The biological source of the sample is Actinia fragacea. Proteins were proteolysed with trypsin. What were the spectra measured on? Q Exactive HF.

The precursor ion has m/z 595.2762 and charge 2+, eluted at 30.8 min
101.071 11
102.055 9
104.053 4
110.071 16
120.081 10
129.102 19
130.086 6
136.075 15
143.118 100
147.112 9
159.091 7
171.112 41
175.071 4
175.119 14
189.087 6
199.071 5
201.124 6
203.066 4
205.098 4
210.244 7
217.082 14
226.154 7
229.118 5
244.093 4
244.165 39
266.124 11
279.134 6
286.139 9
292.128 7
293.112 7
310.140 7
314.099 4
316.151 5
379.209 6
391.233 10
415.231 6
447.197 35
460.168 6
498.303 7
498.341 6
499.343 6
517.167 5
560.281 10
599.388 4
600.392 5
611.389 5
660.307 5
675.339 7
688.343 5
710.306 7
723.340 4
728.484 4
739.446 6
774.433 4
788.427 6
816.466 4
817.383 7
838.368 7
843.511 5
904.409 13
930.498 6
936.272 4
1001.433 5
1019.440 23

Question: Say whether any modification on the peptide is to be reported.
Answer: No, nothing to report.

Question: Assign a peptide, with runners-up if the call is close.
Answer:
  GLDSEQIHQY, 99%

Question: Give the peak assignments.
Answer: immonium Q 101.071, immonium E 102.055, immonium H 110.071, immonium Y 136.075, a2 143.118, b2 171.112, internal-DS-CO 175.071, internal-SE-CO 189.087, internal-SE-H2O 199.071, internal-LD-CO 201.124, internal-DS 203.066, internal-SE 217.082, internal-LD 229.118, internal-HQ 266.124, b3 286.139, y2-H2O 292.128, y2-NH3 293.112, y2 310.140, internal-LDS 316.151, internal-QIH 379.209, y3 447.197, internal-DSEQ 460.168, y4 560.281, y5 688.343, y6 817.383, y7 904.409, y8-H2O 1001.433, y8 1019.440

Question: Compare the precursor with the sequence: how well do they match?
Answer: The expected m/z is 595.2778, making the error -2.7 ppm.

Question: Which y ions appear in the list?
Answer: y2, y3, y4, y5, y6, y7 and y8.

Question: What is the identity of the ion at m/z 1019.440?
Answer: You are looking at y8 at m/z 1019.440, which corresponds to the last 8 residues (DSEQIHQY), charge 1+.

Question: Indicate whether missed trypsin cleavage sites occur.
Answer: No.